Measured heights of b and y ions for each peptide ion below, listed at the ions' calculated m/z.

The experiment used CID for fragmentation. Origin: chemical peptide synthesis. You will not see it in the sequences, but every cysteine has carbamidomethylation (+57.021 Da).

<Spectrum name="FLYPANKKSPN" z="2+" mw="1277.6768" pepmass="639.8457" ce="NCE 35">
<mass_to_charge>230.114 261.160 317.146 344.193 379.711 424.223 428.238 445.241 481.777 509.769 521.276 525.293 566.311 573.336 573.819 592.313 687.378 706.356 758.416 834.451 855.468 962.546 1018.532 1049.578 1146.631</mass_to_charge>
<ab>12 28 7 1 4 13 43 4 1 67 2 6 7 15 14 2 5 2 6 2 100 17 12 18 2</ab>
<annotation>"y2+" "b2+" "y3+" "y6++" "y7++" "b3+" "y8++" "y4+" "b8++" "y9++" "b4+" "b9++" "y10++" "y5+" "b10++" "b5+" "y6+" "b6+" "y7+" "b7+" "y8+" "b8+" "y9+" "b9+" "b10+"</annotation>
</Spectrum>

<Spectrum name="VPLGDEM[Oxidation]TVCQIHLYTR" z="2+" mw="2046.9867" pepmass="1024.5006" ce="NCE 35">
<mass_to_charge>439.230 482.261 552.314 611.304 689.373 783.874 802.457 841.387 859.387 869.898 926.440 930.516 958.455 974.966 1090.546 1189.615 1246.544 1290.662 1359.628 1437.698 1496.687 1566.740 1609.771 1738.789 1772.835 1851.873</mass_to_charge>
<ab>36 14 41 5 100 9 23 14 14 50 23 27 23 86 95 23 5 27 27 14 23 18 32 9 9 5</ab>
<annotation>"y3+" "b5+" "y4+" "b6+" "y5+" "y12++" "y6+" "y13++" "b8+" "y14++" "y15++" "y7+" "b9+" "y16++" "y8+" "y9+" "b11+" "y10+" "b12+" "y11+" "b13+" "y12+" "b14+" "y14+" "b15+" "y15+"</annotation>
</Spectrum>

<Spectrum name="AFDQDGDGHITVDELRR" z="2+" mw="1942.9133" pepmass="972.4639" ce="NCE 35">
<mass_to_charge>444.304 462.198 501.291 569.820 573.347 577.225 598.331 628.781 655.844 684.355 686.294 688.374 741.868 749.274 750.815 787.442 806.295 807.358 863.411 885.408 888.490 936.945 943.354 1001.574 1056.438 1138.633 1157.486 1195.654 1256.554 1371.581 1500.624 1769.809</mass_to_charge>
<ab>4 2 2 1 26 3 83 2 2 100 2 3 5 8 2 4 34 3 5 3 5 3 7 2 7 1 2 25 4 29 3 5</ab>
<annotation>"y3+" "b4+" "y8++" "y9++" "y4+" "b5+" "y10++" "b12++" "y11++" "y12++" "b13++" "y5+" "y13++" "b7+" "b14++" "y6+" "b8+" "b15++" "y15++" "b16++" "y7+" "y16++" "b9+" "y8+" "b10+" "y9+" "b11+" "y10+" "b12+" "b13+" "b14+" "b16+"</annotation>
</Spectrum>

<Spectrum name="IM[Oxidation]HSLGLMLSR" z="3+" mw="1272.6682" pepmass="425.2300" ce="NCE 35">
<mass_to_charge>175.119 188.121 253.641 261.127 262.151 299.655 310.183 328.165 338.694 375.235 384.707 395.236 398.186 450.228 485.218 506.276 507.282 550.286 580.799 598.302 619.360 655.323 676.381 768.407 899.448</mass_to_charge>
<ab>5 3 29 2 28 8 9 5 6 100 20 2 4 32 5 96 29 2 8 9 5 34 21 25 5</ab>
<annotation>"y1+" "y3++" "y4++" "b2+" "y2+" "b5++" "y5++" "b6++" "y6++" "y3+" "b7++" "y7++" "b3+" "b8++" "b4+" "y4+" "y9++" "b10++" "y10++" "b5+" "y5+" "b6+" "y6+" "b7+" "b8+"</annotation>
</Spectrum>

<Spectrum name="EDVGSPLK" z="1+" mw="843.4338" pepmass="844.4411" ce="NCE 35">
<mass_to_charge>357.250 444.282 488.199 501.303 600.372 698.336 715.398</mass_to_charge>
<ab>30 5 2 7 100 6 7</ab>
<annotation>"y3+" "y4+" "b5+" "y5+" "y6+" "b7+" "y7+"</annotation>
</Spectrum>

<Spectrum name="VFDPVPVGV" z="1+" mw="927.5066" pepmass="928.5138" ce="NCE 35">
<mass_to_charge>362.171 371.229 459.224 470.297 558.292 567.350 655.345 682.377 754.413 811.435 829.445</mass_to_charge>
<ab>3 100 6 2 63 43 3 17 72 21 1</ab>
<annotation>"b3+" "y4+" "b4+" "y5+" "b5+" "y6+" "b6+" "y7+" "b7+" "b8+" "y8+"</annotation>
</Spectrum>

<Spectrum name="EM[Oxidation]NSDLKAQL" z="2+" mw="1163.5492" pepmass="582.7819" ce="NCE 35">
<mass_to_charge>260.160 277.085 331.198 344.205 387.721 391.128 417.687 444.743 453.205 459.293 478.160 517.235 518.261 572.377 593.187 687.404 706.271 774.436 834.366 888.479 905.403 1033.462</mass_to_charge>
<ab>14 8 19 2 12 4 7 17 15 92 6 100 15 43 6 44 20 19 13 73 22 4</ab>
<annotation>"y2+" "b2+" "y3+" "y6++" "y7++" "b3+" "b7++" "y8++" "b8++" "y4+" "b4+" "b9++" "y9++" "y5+" "b5+" "y6+" "b6+" "y7+" "b7+" "y8+" "b8+" "b9+"</annotation>
</Spectrum>

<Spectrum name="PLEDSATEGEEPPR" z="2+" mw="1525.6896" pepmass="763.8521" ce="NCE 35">
<mass_to_charge>272.172 340.187 369.224 455.214 498.267 542.246 613.283 627.310 658.784 684.331 714.330 715.326 813.374 843.373 900.395 914.421 985.458 1029.437 1072.491 1158.480 1187.517 1255.532 1316.560 1352.585 1429.644</mass_to_charge>
<ab>4 17 100 49 33 12 15 9 5 73 11 8 42 21 5 80 39 22 58 91 37 5 51 2 6</ab>
<annotation>"y2+" "b3+" "y3+" "b4+" "y4+" "b5+" "b6+" "y5+" "y12++" "y6+" "b7+" "y13++" "y7+" "b8+" "b9+" "y8+" "y9+" "b10+" "y10+" "b11+" "y11+" "b12+" "y12+" "b13+" "y13+"</annotation>
</Spectrum>

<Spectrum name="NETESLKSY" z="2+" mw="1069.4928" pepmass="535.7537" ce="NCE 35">
<mass_to_charge>182.081 244.093 269.113 345.140 397.208 401.701 414.211 445.217 474.183 478.732 510.292 561.215 597.324 674.299 726.367 802.394 827.415 889.426</mass_to_charge>
<ab>16 44 43 10 28 1 2 4 9 2 12 4 30 22 33 26 100 23</ab>
<annotation>"y1+" "b2+" "y2+" "b3+" "y3+" "b7++" "y7++" "b8++" "b4+" "y8++" "y4+" "b5+" "y5+" "b6+" "y6+" "b7+" "y7+" "b8+"</annotation>
</Spectrum>